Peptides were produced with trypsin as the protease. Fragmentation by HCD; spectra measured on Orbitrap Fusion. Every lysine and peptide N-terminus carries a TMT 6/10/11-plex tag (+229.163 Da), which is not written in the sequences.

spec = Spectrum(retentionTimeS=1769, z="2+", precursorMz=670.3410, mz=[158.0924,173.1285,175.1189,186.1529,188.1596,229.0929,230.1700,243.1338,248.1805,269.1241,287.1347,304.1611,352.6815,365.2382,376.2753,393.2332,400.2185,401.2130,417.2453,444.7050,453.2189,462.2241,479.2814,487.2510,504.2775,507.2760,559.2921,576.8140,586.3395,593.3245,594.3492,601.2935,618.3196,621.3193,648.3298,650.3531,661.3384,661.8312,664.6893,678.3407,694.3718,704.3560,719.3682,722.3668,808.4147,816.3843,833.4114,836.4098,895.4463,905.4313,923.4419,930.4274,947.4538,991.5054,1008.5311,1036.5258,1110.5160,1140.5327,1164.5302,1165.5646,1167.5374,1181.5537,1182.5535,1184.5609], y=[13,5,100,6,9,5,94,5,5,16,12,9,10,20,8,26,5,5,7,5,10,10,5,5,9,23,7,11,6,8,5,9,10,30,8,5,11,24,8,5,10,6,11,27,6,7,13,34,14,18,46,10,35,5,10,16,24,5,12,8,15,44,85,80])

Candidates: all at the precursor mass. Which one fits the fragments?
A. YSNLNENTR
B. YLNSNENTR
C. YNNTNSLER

C, peptide YNNTNSLER.

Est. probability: 99%
Peak identities:
158.0924 → y1-NH3
175.1189 → y1
229.0929 → int(NN)
230.1700 → whole tag
243.1338 → int(LE)
287.1347 → y2-NH3
304.1611 → y2
365.2382 → a1
393.2332 → b1
400.2185 → y3-NH3
417.2453 → y3
479.2814 → a2
487.2510 → y4-NH3
504.2775 → y4
507.2760 → b2
593.3245 → a3
601.2935 → y5-NH3
618.3196 → y5
621.3193 → b3
661.3384 → prec-H2O++
661.8312 → prec-NH3++
694.3718 → a4
704.3560 → b4-H2O
719.3682 → y6
722.3668 → b4
808.4147 → a5
816.3843 → y7-NH3
833.4114 → y7
836.4098 → b5
895.4463 → a6
905.4313 → b6-H2O
923.4419 → b6
930.4274 → y8-NH3
947.4538 → y8
1008.5311 → a7
1036.5258 → b7
1165.5646 → b8